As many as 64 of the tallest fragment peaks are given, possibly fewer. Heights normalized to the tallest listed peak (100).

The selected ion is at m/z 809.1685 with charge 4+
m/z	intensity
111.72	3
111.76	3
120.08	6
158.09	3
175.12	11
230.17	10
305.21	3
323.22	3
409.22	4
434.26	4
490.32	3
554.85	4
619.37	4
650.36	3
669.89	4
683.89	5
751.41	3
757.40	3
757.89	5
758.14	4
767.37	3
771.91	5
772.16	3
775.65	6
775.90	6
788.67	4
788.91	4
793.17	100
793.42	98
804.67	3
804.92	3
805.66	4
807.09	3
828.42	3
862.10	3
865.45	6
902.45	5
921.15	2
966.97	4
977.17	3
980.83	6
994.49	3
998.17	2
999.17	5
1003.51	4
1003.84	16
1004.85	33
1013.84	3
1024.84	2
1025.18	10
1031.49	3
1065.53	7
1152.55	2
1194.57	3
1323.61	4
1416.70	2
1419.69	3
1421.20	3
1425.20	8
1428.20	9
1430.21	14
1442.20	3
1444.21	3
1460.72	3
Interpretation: (+304.21)-EK(+304.21)LQ(+0.98)EEM(+15.99)LQREEAENTLQSFR
Match probability: 98%
Other possibilities: nothing close
PTMs: a TMTpro tag on the N-terminus, a TMTpro tag on K2, deamidation on Q4 and oxidation on M7
Precursor error: -2.5 ppm
Share of listed intensity explained: 57%
Cleavages seen: 15 of 20
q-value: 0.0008
Neutral mass: 3232.645 Da
Stretches of unproven order: K2-L3, L8-R10, L17-Q18, S19-F20
Ion assignments: immonium F (120.08), y1-NH3 (158.09), y1 (175.12), cleaved tag (305.21), y3 (409.22), b1 (434.26), b3++ (490.32), b4++ (554.85), b5++ (619.37), y5 (650.36), b6++ (683.89), y6 (751.41), b7++ (757.40), precursor-CH4SO++++ (793.17), precursor-CH4SO++++ isotope (793.42), precursor-H2O++++ (804.67), precursor-NH3++++ (804.92), b15+++ (828.42), b16+++ (862.10), y7 (865.45), y8 (994.49), y9 (1065.53), y10 (1194.57), y11 (1323.61)

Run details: Origin (species): Homo sapiens. The sample was digested using trypsin. MS2 spectra: HCD, acquired on Orbitrap Exploris 480.